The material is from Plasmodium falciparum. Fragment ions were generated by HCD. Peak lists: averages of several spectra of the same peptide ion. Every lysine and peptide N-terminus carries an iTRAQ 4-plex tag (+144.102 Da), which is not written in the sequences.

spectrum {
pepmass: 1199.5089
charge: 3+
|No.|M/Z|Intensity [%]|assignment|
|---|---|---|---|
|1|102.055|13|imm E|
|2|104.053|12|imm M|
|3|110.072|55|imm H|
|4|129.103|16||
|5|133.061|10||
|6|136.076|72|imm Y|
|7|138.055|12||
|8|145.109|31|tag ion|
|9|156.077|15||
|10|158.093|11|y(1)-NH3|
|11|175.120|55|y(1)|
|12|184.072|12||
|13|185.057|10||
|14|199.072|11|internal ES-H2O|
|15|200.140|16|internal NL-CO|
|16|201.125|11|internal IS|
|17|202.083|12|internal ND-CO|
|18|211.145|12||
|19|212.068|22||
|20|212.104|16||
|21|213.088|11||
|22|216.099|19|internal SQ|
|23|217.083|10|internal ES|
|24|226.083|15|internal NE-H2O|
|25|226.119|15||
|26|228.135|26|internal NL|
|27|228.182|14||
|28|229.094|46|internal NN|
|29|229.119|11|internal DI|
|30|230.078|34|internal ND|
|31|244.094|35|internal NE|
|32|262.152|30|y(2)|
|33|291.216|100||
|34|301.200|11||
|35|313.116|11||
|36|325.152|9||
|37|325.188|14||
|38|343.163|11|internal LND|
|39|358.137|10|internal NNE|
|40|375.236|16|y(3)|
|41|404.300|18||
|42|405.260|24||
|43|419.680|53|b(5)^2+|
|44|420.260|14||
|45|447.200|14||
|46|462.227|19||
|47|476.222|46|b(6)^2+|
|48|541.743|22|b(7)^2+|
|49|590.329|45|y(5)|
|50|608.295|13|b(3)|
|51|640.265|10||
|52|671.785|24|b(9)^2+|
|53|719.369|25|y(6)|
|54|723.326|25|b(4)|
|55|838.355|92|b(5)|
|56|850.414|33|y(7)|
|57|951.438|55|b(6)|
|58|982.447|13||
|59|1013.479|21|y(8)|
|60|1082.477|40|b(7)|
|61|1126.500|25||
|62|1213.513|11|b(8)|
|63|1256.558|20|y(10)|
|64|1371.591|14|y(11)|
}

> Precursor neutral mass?
Result 3595.505 Da; calc: (m/z − 1.00728) × 3.

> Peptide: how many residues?
The peptide has 28 residues.

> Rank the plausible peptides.
YYHDDIMMEANNNENLNDENYMESQISR
Probability: 99%

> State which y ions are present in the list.
y1, y2, y3, y5, y6, y7, y8, y10 and y11.

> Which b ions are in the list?
b3, b4, b5, b6, b7, b8 and b9.

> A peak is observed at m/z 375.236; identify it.
m/z 375.236 = y(3); the last 3 residues (ISR), charge 1+.